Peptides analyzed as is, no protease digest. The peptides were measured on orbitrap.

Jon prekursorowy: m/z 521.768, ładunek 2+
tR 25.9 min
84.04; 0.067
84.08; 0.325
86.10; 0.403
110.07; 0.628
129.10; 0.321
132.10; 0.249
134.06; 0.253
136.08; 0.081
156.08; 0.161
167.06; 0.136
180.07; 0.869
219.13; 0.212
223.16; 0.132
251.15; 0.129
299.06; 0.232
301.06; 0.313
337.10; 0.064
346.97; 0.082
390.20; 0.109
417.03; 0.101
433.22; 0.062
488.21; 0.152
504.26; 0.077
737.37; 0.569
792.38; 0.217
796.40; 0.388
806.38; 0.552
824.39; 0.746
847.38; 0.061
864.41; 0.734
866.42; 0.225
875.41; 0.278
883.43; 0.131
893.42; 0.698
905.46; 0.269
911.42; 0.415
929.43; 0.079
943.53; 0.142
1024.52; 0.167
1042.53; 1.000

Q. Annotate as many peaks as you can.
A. 1042.53 precursor, 824.39 b7, 893.42 b8-H2O, 110.07 immonium H, 737.37 b6, 806.38 b7-H2O, 86.10 immonium L/I, 796.40 a7, 905.46 y8, 132.10 y1, 792.38 y7, 219.13 y2, 223.16 a2, 251.15 b2, 84.04 immonium E-H2O

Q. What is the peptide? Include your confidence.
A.
- HLRESNSSL, near certain, 99%

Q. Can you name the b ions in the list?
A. b2, b6 and b7.

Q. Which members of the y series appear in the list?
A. y1, y2, y7 and y8.